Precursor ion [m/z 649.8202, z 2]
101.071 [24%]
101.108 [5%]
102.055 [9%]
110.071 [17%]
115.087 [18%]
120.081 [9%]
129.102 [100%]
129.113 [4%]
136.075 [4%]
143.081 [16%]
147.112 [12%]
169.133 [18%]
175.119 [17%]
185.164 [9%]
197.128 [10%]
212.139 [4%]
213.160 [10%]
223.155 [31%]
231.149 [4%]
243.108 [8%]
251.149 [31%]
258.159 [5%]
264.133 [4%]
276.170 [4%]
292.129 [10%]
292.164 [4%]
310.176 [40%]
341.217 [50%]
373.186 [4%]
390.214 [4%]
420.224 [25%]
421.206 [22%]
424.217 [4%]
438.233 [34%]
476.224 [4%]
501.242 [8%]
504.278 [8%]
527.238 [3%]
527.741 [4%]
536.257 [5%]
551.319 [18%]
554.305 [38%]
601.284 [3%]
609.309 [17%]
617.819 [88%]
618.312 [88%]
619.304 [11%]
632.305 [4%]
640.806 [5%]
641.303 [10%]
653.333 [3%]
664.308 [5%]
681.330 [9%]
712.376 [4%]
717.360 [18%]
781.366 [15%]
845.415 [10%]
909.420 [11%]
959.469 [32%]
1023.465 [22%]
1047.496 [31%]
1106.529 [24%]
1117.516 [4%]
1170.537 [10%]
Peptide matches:
1) KFNQYPQAM[Oxidation]R	0.99
Modifications: oxidation on M9
Calculated monoisotopic mass: 1297.6237 Da
Error: +1.6 ppm
Share of listed intensity explained: 30%
Bonds covered: 6 of 9
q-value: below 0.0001
Source protein: 26S proteasome non-ATPase regulatory subunit 2 (100121377, A0A7M7GEY0)
Protein positions: 241-250
Protein's organism: Nasonia vitripennis
Residues whose order the peaks leave open: P6-M9
Ion assignments: imm Q 101.071, a(1) 101.108, imm F 120.081, imm R 129.113, imm Y 136.075, y(1) 175.119, b(2)-18 258.159, b(2) 276.170, b(3)-17 373.186, b(3) 390.214, b(4)-17 501.242, y(5)-64 554.305, prec-64^2 617.819, prec-17^2 641.303, b(5)-17 664.308, b(5) 681.330, y(6) 781.366, y(7) 909.420, b(8)-18 959.469, y(8) 1023.465, y(9) 1170.537

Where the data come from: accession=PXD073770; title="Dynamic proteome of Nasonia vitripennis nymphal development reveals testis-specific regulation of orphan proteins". The sample was obtained from Nasonia vitripennis. enzyme=trypsin. Acquired on Q Exactive HF.